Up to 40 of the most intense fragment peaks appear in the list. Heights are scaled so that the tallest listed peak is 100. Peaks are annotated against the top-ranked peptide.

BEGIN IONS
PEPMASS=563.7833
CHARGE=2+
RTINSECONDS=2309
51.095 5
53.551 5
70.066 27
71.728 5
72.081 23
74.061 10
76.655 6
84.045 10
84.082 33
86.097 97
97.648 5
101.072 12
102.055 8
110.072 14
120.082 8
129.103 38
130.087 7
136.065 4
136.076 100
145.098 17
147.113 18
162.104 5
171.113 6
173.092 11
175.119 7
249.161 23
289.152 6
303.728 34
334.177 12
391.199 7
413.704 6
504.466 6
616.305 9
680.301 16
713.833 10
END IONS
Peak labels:
y1 +K 147.113
y6 680.301
b2 +LG 171.113
b3 +Y 334.177
y1-H2O 129.103
y1-NH3 130.087
immonium K-NH3 84.082
immonium L/I 86.097
immonium Y 136.076
Plausible peptides:
1) LGYISNSNMK (90%)
Formula: C48H79N13O16S
Calculated mass: 1125.5488 Da
Explained intensity: 54%
Cleavages seen: 4 of 9
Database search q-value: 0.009

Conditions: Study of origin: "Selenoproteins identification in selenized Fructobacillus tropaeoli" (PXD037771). Origin (species): Fructobacillus tropaeoli. Experimental condition: strain: CRL 2034; material: cell-free extract; medium: MRSf; time: 24 h growth; extract: size-exclusion chromatography selenium peak fraction, trypsin digest. Cleavage enzyme: trypsin. Peptides were fragmented with HCD and the spectra were recorded on Q Exactive HF.